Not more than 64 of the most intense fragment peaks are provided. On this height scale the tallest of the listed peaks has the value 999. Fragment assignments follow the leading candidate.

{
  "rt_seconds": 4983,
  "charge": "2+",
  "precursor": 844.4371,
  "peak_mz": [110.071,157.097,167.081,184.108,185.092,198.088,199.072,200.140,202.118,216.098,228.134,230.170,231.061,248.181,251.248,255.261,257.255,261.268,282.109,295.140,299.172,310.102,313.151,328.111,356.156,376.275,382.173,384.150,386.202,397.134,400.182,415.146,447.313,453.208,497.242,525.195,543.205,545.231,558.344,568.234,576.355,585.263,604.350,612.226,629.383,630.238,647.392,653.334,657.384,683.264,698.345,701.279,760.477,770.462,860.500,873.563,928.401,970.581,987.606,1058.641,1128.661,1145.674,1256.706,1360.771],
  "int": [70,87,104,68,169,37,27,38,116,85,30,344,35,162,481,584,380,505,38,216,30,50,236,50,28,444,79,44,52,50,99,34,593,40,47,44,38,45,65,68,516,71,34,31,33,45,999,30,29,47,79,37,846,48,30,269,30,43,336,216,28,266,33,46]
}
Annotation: y1 = 376.275, y2 = 447.313, y3 = 576.355, y4 = 647.392, y5 = 760.477, y6 = 873.563, y7 = 987.606, y8 = 1058.641, y9 = 1145.674, y11 = 1360.771, b2 = 231.061, b3 = 328.111, b4 = 415.146, b5 = 543.205, b6 = 630.238, b7 = 701.279, b9 = 928.401, y3-H2O = 558.344, y4-H2O = 629.383, y7-NH3 = 970.581, y10-NH3 = 1256.706, b3-H2O = 310.102, b4-H2O = 397.134, b5-H2O = 525.195, b6-H2O = 612.226, b7-H2O = 683.264, PS-CO internal = 157.097, PS-H2O internal = 167.081, PS internal = 185.092, SQ-H2O internal = 198.088, NL-CO internal = 200.140, SQ internal = 216.098, NL internal = 228.134, PSQ-H2O internal = 295.140, ANL internal = 299.172, PSQ internal = 313.151, SANL internal = 386.202, PSQS internal = 400.182, PSQSAN internal = 585.263, tag ion = 230.170
Putative IDs: {"DDPSQSANLLAEAK[+229.1629]": "99%"}
Monoisotopic mass: 1686.8627 Da
Precursor mass error: -1.8 ppm
Explained intensity: 69%
Bond coverage: 12 of 13
Protein: Immunoglobulin G-binding protein A (spa, P38507)
Neutral mass: 1686.860 Da
Order taken from the database: none

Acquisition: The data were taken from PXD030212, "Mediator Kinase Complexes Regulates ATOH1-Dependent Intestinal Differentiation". Sample source (organism): Mus musculus. The study asks how the Mediator kinases CDK8 and CDK19 control intestinal secretory cell differentiation. Mouse small intestinal organoids lacking both kinases were compared with wild-type organoids by phospho-proteomics, and Mediator and SWI/SNF interactors were identified by immunoprecipitation (MED1, MED12, ARID1A, IgG controls). The one deposited run is a TMT-multiplexed mix of conditions. Experimental condition: material: small intestinal organoids. Enzymatic digestion was performed using trypsin. Mass spectrometer: Orbitrap Exploris 480.